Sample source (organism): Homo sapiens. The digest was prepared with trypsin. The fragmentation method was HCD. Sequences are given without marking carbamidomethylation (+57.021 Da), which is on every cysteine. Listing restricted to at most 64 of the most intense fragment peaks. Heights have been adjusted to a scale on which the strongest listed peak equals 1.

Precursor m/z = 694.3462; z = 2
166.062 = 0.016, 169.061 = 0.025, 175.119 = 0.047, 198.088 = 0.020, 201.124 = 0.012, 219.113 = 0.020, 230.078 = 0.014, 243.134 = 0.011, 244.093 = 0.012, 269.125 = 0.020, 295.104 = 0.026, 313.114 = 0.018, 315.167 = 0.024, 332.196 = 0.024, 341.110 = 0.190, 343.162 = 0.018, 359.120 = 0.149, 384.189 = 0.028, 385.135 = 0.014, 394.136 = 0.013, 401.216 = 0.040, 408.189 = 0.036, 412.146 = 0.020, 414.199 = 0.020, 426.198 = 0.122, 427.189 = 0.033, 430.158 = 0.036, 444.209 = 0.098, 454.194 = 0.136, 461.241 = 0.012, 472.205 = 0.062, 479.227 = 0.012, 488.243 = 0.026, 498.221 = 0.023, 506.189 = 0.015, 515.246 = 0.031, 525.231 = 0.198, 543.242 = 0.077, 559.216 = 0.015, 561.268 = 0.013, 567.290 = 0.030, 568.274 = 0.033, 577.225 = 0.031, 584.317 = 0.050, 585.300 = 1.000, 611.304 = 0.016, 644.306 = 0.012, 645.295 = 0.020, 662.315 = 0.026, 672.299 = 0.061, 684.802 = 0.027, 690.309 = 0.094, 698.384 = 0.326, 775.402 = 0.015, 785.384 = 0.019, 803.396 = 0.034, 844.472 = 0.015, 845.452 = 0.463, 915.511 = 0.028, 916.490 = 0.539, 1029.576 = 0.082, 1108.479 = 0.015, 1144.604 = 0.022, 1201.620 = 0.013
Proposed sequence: EGGDIAFIPSPQ(+0.98)R, probability 0.99
Molecular formula: C61H94N16O21 | Share of listed intensity explained: 84% | Protein match: Voltage-dependent L-type calcium channel subunit beta-3 (CACNB3, P54284) | Location: 111-123 | Organism: Homo sapiens | Order not shown by the fragments: E1-G2, P11-Q12
Labelled peaks: 169.061: b_2-H2O, 175.119: y_1, 219.113: internal-AF, 230.078: internal-GGD, 244.093: b_3, 332.196: internal-IAF, 341.110: b_4-H2O, 343.162: internal-GGDI, 359.120: b_4, 384.189: y_3-NH3, 401.216: y_3, 444.209: a_5, 454.194: b_5-H2O, 472.205: b_5, 488.243: y_4, 515.246: a_6, 525.231: b_6-H2O, 543.242: b_6, 567.290: y_5-H2O, 568.274: y_5-NH3, 585.300: y_5, 662.315: a_7, 672.299: b_7-H2O, 690.309: b_7, 698.384: y_6, 775.402: a_8, 785.384: b_8-H2O, 803.396: b_8, 845.452: y_7, 916.490: y_8, 1029.576: y_9, 1144.604: y_10, 1201.620: y_11